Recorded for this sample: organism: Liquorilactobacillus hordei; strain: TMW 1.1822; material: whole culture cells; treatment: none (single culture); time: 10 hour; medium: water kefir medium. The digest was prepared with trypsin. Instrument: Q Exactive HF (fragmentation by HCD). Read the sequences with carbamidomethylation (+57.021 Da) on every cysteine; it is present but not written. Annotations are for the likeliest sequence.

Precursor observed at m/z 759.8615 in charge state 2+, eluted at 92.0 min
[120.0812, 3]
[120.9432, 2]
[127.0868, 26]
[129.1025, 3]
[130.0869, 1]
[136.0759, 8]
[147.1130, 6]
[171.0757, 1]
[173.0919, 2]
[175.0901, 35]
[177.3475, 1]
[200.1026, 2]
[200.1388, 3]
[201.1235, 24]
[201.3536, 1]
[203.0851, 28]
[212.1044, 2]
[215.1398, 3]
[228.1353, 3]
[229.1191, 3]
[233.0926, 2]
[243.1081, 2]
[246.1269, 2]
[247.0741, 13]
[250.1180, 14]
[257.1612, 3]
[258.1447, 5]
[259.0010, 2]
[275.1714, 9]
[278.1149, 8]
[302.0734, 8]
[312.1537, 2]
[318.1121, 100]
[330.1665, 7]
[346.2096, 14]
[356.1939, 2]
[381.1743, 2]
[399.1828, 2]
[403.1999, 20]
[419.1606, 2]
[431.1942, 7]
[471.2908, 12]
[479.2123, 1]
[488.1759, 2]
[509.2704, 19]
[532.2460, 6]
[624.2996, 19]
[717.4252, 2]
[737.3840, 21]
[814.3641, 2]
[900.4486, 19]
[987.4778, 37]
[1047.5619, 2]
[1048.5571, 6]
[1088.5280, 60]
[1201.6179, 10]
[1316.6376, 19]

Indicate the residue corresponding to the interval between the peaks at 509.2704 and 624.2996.
Observed difference: 115.0292. Matching residue: aspartate (D). Residue mass: 115.0269.

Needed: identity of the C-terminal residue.
Lysine, written K.

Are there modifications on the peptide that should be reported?
Modifications to report: none.

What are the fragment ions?
147.1130 y1, 275.1714 y2, 346.2096 y3, 509.2704 y4, 624.2996 y5, 737.3840 y6, 900.4486 y7, 987.4778 y8, 1088.5280 y9, 1201.6179 y10, 1316.6376 y11, 203.0851 b2, 318.1121 b3, 431.1942 b4, 532.2460 b5, 129.1025 y1-18, 130.0869 y1-17, 257.1612 y2-18, 258.1447 y2-17, 175.0901 a2, 403.1999 a4, 200.1026 int AQ, 201.1235 int DI-28, 215.1398 int IT, 229.1191 int DI, 247.0741 int MD, 312.1537 int DIT-18, 330.1665 int DIT, 479.2123 int SYLD, 136.0759 imm Y

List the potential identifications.
- AMDITSYLDYAQK [0.99]

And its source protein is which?
Methyltransferase (BSQ49_08475, A0A3S6QQ66, Liquorilactobacillus hordei), residues 272 to 284.

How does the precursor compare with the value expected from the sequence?
Calc. m/z 759.8609, error +0.8 ppm.